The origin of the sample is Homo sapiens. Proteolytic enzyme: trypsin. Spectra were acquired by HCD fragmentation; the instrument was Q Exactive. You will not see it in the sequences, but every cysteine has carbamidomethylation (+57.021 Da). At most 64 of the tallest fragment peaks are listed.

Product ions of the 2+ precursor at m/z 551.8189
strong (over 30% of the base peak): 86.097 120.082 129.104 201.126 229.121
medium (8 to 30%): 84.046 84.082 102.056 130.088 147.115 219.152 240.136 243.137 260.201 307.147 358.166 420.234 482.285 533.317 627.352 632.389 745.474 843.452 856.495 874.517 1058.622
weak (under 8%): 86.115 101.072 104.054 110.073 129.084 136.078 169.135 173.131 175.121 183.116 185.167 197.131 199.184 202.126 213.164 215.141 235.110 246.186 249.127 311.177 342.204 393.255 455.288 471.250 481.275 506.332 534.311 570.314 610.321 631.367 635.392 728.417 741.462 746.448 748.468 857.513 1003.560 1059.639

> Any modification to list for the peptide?
The answer is no.

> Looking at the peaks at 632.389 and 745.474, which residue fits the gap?
A residue mass of 113.084, that of leucine or isoleucine (L/I), matches the observed gap of 113.085.

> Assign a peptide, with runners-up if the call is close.
DLELVLLCK
Estimated confidence: 0.99
Could also be: none in contention

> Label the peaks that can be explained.
- 86.097: imm. L/I
- 201.126: a2
- 129.104: y1-H2O
- 229.121: b2
- 147.115: y1
- 84.082: imm. K-NH3
- 307.147: y2
- 533.317: y4
- 358.166: b3
- 874.517: y7
- 632.389: y5
- 745.474: y6
- 102.056: imm. E
- 420.234: y3
- 84.046: imm. E-H2O
- 130.088: y1-NH3
- 243.137: int. LE
- 215.141: int. LE-CO
- 342.204: int. ELV
- 185.167: int. LV-CO
- 471.250: b4
- 213.164: int. LV
- 570.314: b5

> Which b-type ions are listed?
b2, b3, b4 and b5.

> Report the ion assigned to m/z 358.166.
m/z 358.166: b3, the first 3 residues (DLE), charge 1+.

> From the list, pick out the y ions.
y1, y2, y3, y4, y5, y6 and y7.